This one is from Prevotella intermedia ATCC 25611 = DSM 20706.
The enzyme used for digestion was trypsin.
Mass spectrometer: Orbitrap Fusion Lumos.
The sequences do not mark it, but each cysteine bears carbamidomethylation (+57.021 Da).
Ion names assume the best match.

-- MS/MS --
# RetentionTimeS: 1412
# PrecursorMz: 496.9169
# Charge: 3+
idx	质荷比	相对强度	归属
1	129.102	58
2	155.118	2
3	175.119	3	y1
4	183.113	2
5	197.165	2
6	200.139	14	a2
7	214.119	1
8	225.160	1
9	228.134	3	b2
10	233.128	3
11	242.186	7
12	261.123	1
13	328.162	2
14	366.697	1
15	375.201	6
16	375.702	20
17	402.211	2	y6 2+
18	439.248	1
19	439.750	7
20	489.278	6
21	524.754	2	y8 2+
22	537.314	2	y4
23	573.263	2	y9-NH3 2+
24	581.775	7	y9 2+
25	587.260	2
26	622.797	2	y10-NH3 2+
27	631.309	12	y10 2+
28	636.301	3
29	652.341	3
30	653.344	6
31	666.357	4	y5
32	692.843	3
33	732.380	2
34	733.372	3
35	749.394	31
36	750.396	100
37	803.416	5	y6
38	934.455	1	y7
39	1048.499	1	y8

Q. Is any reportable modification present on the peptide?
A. No.

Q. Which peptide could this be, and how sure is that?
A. NIVNNMHEAYKR (firm, 99%)

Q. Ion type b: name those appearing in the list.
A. b2.

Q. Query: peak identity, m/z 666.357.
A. For m/z 666.357, the assignment is y5: the last 5 residues (EAYKR), charge 1+.